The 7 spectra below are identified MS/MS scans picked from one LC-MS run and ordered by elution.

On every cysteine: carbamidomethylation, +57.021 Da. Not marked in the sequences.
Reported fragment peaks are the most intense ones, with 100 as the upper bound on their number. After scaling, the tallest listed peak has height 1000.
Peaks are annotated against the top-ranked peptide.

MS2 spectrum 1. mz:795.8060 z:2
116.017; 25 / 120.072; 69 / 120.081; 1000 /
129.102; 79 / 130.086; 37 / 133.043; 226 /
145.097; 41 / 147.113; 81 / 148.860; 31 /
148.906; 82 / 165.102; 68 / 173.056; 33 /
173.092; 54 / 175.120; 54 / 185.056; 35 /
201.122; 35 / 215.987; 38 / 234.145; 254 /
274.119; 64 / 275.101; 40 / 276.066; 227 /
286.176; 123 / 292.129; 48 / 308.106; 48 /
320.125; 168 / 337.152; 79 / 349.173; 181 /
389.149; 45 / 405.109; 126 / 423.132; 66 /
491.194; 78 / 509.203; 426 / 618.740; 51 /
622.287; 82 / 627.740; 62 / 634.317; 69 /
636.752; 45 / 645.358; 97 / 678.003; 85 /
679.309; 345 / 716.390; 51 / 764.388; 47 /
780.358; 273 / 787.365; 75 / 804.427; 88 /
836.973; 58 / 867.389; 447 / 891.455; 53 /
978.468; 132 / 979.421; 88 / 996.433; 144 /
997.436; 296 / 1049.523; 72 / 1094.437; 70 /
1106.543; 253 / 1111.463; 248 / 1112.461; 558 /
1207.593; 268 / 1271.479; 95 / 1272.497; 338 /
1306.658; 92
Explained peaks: imm F (120.08); y1-18 (129.10); y1-17 (130.09); imm C(cam) (133.04); y1 (147.11); b2 (173.06); y2 (234.15); CD internal (276.07); a3 (292.13); FC internal (308.11); b3 (320.13); y3 (349.17); LCD internal (389.15); CDE internal (405.11); FCD internal (423.13); y4-18 (491.19); y4 (509.20); y5 (622.29); y11-17^2 (627.74); y6 (679.31); y7 (780.36); y8 (867.39); y9 (996.43); y10-17 (1094.44); y10 (1111.46); y11 (1271.48)
Ranking:
1. DGFCDESTGLCDSK | very strong
Molecular formula: C62H95N17O28S2
Stretches of unproven order: D1-G2

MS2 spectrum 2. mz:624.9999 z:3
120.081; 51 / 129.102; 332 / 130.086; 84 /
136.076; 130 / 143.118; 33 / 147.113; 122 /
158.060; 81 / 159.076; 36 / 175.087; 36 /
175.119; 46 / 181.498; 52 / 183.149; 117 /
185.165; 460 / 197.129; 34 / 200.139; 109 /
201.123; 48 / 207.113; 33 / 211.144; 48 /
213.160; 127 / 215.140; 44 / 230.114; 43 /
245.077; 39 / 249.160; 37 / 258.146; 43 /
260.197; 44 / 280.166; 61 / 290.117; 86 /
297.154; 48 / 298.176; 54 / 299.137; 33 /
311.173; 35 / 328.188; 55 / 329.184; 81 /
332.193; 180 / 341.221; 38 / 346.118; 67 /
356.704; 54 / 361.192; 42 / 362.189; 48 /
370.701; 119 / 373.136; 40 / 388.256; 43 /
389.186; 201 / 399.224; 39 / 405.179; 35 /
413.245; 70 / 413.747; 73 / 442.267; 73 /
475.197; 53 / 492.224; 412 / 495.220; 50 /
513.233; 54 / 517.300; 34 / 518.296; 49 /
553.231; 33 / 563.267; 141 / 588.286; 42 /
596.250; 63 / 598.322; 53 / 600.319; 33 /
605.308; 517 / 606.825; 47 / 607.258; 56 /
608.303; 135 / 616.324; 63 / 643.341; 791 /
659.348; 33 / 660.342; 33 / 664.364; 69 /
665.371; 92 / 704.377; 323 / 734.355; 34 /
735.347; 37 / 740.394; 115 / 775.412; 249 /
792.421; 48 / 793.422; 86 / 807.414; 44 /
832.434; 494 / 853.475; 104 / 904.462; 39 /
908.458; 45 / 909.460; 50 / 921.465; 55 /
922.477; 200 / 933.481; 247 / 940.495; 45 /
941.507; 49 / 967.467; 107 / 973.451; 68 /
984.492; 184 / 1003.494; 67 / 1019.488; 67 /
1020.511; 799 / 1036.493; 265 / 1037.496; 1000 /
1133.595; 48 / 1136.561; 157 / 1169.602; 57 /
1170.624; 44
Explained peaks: y1-18 (129.10); y1-17 (130.09); y1 (147.11); TG internal (159.08); PL-28 internal (183.15); VL-28 internal (185.17); b2 (200.14); IS internal (201.12); PL internal (211.14); VL internal (213.16); TGA internal (230.11); y2-17 (258.15); PLS-18 internal (280.17); PLS internal (298.18); SNP internal (299.14); b3-18 (311.17); b3 (329.18); y3 (332.19); GAVL internal (341.22); CGQ internal (346.12); b7-17^2 (362.19); b7^2 (370.70); PLST internal (399.22); b4 (442.27); y4-17 (475.20); y4 (492.22); y5-17 (588.29); y5 (605.31); y12-18^2 (606.83); b6 (643.34); y6 (704.38); b7 (740.39); y7 (775.41); y8 (832.43); b8 (853.48); y9 (933.48); y10-17 (1003.49); y10 (1020.51); y11 (1133.60)
Ranking:
1. AKEISNPLSTGAVLCGQK | very strong
Molecular formula: C79H137N23O27S
Stretches of unproven order: A1-K2, S5-N6, G16-Q17

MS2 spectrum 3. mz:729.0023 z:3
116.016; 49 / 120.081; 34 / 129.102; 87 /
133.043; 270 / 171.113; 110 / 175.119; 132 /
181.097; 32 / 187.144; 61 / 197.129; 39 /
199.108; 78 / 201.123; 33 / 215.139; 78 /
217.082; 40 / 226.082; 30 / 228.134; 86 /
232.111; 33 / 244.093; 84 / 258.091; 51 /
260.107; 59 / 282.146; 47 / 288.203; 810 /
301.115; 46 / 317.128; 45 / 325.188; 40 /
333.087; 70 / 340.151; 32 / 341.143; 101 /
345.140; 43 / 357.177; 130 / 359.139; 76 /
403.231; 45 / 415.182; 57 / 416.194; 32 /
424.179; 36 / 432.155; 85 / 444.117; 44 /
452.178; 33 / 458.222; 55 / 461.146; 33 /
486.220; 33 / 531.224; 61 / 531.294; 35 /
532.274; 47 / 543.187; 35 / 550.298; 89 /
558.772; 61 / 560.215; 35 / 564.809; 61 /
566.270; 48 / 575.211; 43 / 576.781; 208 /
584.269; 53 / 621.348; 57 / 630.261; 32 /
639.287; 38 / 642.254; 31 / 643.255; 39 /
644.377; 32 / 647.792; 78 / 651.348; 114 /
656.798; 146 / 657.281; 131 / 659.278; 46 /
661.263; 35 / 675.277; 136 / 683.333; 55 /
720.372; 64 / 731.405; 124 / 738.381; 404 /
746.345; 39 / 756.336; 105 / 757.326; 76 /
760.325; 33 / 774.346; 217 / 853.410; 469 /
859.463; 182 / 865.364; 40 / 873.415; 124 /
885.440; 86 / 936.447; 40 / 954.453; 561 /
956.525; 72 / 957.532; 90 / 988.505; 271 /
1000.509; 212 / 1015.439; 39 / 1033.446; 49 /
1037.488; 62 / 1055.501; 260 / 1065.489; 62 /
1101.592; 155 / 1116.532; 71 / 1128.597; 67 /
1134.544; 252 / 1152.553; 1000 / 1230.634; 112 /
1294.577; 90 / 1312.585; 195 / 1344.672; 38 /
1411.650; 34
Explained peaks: imm F (120.08); imm C(cam) (133.04); PT-28 internal (171.11); y1 (175.12); PT-18 internal (181.10); a2 (187.14); b2-18 (197.13); PT internal (199.11); b2 (215.14); TD internal (217.08); CV-28 internal (232.11); QD internal (244.09); CP internal (258.09); CV internal (260.11); y2 (288.20); QDG internal (301.12); GCV internal (317.13); b3-18 (325.19); DGC internal (333.09); TQD internal (345.14); CPT internal (359.14); y3 (403.23); PTTD internal (415.18); GCVV internal (416.19); DGCV internal (432.16); b4 (458.22); QDGC internal (461.15); y4 (550.30); y10^2 (576.78); y11-18^2 (647.79); y5 (651.35); y11^2 (656.80); b6 (675.28); y6-18 (720.37); y6 (738.38); b7-18 (756.34); b7-17 (757.33); b7 (774.35); y7 (853.41); b8 (873.42); y8-18 (936.45); y8 (954.45); b9-18 (1015.44); b9 (1033.45); y9-18 (1037.49); y9 (1055.50); y10-18 (1134.54); y10 (1152.55); y11-18 (1294.58); y11 (1312.59); y12 (1411.65)
Ranking:
1. LTQDGCVVCPTTDSTFDLR | very strong
Molecular formula: C90H145N25O34S2
Stretches of unproven order: L1-T2, Q3-D4, G5-C6

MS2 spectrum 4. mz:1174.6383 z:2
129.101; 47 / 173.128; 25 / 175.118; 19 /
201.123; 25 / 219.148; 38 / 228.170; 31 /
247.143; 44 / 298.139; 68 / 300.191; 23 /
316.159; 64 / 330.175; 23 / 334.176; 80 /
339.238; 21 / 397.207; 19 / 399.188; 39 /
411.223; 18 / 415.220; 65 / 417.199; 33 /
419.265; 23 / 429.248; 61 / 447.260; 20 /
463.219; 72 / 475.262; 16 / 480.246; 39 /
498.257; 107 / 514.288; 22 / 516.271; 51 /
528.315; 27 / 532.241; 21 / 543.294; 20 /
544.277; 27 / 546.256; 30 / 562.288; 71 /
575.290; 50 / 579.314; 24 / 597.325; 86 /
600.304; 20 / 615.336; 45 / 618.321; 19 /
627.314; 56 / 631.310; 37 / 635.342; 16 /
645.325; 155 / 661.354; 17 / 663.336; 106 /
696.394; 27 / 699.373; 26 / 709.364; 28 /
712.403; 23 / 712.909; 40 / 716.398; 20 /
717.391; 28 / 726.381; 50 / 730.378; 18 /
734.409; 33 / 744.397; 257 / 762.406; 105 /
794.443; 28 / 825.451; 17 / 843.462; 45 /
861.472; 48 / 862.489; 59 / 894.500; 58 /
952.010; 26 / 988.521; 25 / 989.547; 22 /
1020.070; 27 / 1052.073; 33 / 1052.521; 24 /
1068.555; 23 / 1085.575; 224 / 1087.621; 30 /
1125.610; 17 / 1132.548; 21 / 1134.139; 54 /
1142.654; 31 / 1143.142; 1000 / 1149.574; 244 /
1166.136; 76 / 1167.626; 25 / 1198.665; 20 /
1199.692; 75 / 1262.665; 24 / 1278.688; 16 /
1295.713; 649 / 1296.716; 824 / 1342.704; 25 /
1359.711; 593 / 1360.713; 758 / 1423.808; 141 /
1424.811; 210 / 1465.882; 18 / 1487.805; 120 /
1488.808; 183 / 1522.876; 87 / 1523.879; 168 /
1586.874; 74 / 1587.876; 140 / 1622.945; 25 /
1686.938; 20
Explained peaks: y1 (175.12); a2 (219.15); b2 (247.14); TVV internal (300.19); b3 (334.18); KPL internal (339.24); DTVV internal (415.22); SIDT internal (417.20); a4 (419.27); b4-18 (429.25); b4 (447.26); FSID internal (463.22); y4 (475.26); y10-64^2 (543.29); b5-18 (544.28); b5 (562.29); y10^2 (575.29); a6 (635.34); b6-18 (645.33); b6 (663.34); y6 (709.36); y13-64^2 (712.40); a7 (734.41); y13^2 (744.40); b7 (762.41); b8 (861.47); y9-64 (988.52); y9 (1052.52); y10-64 (1085.58); y10-17 (1132.55); y10 (1149.57); parent-17^2 (1166.14); y11-64 (1198.67); b11 (1199.69); y11 (1262.67); y12-64 (1295.71); y12-64 M+1 (1296.72); y12 (1359.71); y12 M+1 (1360.71); y13-64 (1423.81); y13-64 M+1 (1424.81); y13 (1487.81); y13 M+1 (1488.81); y14-64 (1522.88); y14 (1586.87); y14 M+1 (1587.88)
Ranking:
1. VFSIDTVVKPLPPVM(+15.99)AYNVSR | very strong
Molecular formula: C108H174N26O30S
Stretches of unproven order: V1-F2, P13-M15, A16-Y17, N18-S20

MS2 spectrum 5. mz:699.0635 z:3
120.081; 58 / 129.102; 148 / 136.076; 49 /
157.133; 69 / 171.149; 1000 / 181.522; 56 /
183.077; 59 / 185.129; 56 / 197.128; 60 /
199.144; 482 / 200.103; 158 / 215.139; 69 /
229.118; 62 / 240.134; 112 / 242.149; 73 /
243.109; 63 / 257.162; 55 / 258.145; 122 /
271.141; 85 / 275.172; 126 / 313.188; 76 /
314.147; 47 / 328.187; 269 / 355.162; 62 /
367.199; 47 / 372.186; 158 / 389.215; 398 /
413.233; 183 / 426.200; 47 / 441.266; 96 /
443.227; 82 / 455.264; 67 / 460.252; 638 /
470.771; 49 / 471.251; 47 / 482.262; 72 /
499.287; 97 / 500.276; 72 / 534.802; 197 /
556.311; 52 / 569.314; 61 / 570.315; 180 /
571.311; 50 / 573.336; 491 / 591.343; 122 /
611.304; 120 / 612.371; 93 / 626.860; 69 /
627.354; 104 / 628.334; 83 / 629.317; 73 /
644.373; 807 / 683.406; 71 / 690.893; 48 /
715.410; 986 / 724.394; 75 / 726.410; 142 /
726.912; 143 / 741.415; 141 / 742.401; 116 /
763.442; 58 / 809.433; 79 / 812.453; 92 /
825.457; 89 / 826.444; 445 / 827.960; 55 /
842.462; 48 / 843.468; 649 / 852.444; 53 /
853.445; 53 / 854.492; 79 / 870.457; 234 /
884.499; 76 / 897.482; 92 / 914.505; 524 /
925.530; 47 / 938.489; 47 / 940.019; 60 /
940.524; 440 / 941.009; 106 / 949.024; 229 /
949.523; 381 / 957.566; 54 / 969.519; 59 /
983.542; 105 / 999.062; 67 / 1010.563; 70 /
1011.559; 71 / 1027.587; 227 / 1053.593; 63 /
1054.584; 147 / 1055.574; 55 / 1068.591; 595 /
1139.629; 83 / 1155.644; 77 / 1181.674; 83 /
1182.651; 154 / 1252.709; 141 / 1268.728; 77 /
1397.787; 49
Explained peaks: y1-18 (129.10); LA-28 internal (157.13); a2 (171.15); LA internal (185.13); b2 (199.14); AQ internal (200.10); VE internal (229.12); LQ internal (242.15); NQ internal (243.11); y2-18 (257.16); y2-17 (258.15); AQA internal (271.14); y2 (275.17); QLA internal (313.19); ANQ internal (314.15); b3 (328.19); y3-17 (372.19); y3 (389.22); b4 (441.27); y4-17 (443.23); y4 (460.25); b8^2 (470.77); KELQ internal (499.29); ELEK internal (500.28); b9^2 (534.80); y5-17 (556.31); b5 (570.32); y5 (573.34); b10^2 (591.34); b11^2 (626.86); y6-17 (627.35); y6 (644.37); b12^2 (690.89); y7 (715.41); b13^2 (726.41); b13^2 M+1 (726.91); y14^2 (763.44); b7-18 (809.43); y8-17 (826.44); y15^2 (827.96); y8 (843.47); y16^2 (884.50); y9-17 (897.48); y9 (914.51); y17-18^2 (940.02); y17^2 (949.02); y17^2 M+1 (949.52); y10-17 (1010.56); y10-17 M+1 (1011.56); y10 (1027.59); b9 (1068.59); y11 (1155.64); b10 (1181.67); b11 (1252.71); y12 (1268.73); y13 (1397.79)
Ranking:
1. VVELEKELQLAQAAIANQK | very strong
Molecular formula: C92H159N25O30
Stretches of unproven order: Q18-K19

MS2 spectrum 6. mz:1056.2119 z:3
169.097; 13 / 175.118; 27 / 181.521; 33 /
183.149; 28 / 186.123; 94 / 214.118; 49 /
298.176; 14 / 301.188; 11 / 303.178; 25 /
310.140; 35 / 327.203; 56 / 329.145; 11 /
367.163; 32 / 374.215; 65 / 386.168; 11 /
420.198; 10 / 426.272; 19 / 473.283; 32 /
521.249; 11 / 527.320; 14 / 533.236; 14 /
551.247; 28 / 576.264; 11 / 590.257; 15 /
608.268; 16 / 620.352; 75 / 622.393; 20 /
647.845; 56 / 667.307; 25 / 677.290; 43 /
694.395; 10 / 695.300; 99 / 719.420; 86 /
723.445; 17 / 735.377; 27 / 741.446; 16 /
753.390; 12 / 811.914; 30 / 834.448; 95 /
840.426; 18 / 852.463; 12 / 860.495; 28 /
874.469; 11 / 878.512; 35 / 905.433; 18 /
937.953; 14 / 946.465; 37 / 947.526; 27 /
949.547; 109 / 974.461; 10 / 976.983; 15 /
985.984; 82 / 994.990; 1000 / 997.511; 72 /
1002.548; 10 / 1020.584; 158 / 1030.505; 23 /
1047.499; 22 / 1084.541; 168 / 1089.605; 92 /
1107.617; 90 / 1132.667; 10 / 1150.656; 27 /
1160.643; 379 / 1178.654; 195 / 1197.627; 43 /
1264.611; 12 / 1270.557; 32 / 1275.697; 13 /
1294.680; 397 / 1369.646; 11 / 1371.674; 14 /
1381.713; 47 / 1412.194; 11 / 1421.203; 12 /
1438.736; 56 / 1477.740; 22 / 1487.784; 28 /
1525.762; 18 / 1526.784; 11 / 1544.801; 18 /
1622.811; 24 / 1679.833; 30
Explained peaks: AP internal (169.10); y1 (175.12); a2 (186.12); b2 (214.12); SPL internal (298.18); y2 (303.18); PPD internal (310.14); b3 (327.20); PSGS internal (329.15); PPDG internal (367.16); y3 (374.22); b4 (426.27); y4 (473.28); b5 (527.32); PPDGPS internal (551.25); PLSYD internal (576.26); y5 (620.35); b6-18 (622.39); y11^2 (647.85); y6 (719.42); b7-18 (723.45); b7 (741.45); y15^2 (811.91); y7 (834.45); y16^2 (840.43); b8-18 (860.50); b8 (878.51); y18-17^2 (937.95); y18^2 (946.47); b9 (949.55); b21-17^2 (976.98); y19-18^2 (985.98); y19^2 (994.99); y8 (997.51); b10 (1020.58); y20^2 (1030.51); y9 (1084.54); b11-18 (1089.61); b11 (1107.62); a12 (1150.66); b12-18 (1160.64); b12 (1178.65); y10 (1197.63); b13 (1275.70); y11 (1294.68); y12 (1381.71); y28-17^2 (1412.19); y13 (1438.74); b15 (1487.78); y14 (1525.76); y30^2 (1526.78); b16 (1544.80); y15 (1622.81); y16 (1679.83)
Ranking:
1. NVIVTLTHAASAPPDGPSGSPLSYDVFVAQR | very strong
Molecular formula: C141H220N38O45
Stretches of unproven order: L6-T7, P14-D15

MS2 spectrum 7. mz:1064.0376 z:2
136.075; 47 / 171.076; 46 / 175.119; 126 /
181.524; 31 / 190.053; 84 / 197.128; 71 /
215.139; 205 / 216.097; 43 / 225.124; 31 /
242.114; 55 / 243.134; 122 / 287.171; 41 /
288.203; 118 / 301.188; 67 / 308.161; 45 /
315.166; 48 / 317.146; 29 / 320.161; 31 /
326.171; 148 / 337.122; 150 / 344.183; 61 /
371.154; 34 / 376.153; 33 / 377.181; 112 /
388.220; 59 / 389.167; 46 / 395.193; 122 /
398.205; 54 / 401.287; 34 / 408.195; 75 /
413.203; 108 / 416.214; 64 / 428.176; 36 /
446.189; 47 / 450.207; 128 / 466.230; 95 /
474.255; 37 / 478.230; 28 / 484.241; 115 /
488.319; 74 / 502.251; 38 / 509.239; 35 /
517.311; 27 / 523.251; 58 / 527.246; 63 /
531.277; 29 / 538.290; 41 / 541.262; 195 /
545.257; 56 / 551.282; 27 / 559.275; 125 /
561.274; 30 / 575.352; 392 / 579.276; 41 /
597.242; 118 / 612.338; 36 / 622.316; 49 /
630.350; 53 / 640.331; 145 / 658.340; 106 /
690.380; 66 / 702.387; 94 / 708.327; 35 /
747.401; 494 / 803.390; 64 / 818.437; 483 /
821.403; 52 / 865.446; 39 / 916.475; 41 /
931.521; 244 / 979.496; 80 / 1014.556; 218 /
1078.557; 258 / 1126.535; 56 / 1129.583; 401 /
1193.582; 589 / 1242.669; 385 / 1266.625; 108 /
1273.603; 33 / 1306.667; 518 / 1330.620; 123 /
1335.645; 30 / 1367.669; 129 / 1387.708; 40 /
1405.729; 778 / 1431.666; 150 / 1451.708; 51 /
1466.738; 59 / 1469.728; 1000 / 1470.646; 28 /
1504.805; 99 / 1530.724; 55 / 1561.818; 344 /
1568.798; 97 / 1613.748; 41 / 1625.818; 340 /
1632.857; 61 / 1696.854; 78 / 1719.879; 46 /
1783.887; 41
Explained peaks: imm Y (136.08); y1 (175.12); a2 (215.14); SAG internal (216.10); b2-18 (225.12); b2 (243.13); y2 (288.20); SAGV internal (315.17); TSAG internal (317.15); GVY internal (320.16); b3-18 (326.17); b3 (344.18); LDM(+15.99) internal (376.15); y3 (401.29); b4-18 (413.20); a5 (474.26); b5-18 (484.24); y4 (488.32); b5 (502.25); a6 (531.28); b6-18 (541.26); b6 (559.28); y5 (575.35); a7 (630.35); b7-18 (640.33); b7 (658.34); y6 (690.38); y7 (747.40); b8-18 (803.39); y8 (818.44); b8 (821.40); b9-18 (916.48); y9 (931.52); y10-64 (1014.56); y10 (1078.56); y11-64 (1129.58); y11 (1193.58); y12-64 (1242.67); y12 (1306.67); y13-64 (1405.73); y13-18 (1451.71); y13 (1469.73); y14-64 (1504.81); y15-64 (1561.82); y14 (1568.80); y15 (1625.82); y16-64 (1632.86); y16 (1696.85); y17 (1783.89)
Ranking:
1. EITSAGVYLDM(+15.99)LAGDSSILR | very strong
Molecular formula: C91H151N23O33S
Stretches of unproven order: E1-I2

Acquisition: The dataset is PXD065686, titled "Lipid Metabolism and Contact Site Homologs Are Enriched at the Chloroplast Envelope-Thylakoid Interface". Taxon: Lathyrus oleraceus. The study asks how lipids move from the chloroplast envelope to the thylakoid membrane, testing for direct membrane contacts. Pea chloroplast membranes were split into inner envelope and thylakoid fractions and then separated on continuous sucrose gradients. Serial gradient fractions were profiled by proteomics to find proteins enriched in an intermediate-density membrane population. Recorded for this sample: material: chloroplast membrane fraction; extract: sucrose gradient membrane fraction, in-gel tryptic digest. Proteins were subjected to digestion with trypsin. Spectra were acquired on Orbitrap Eclipse.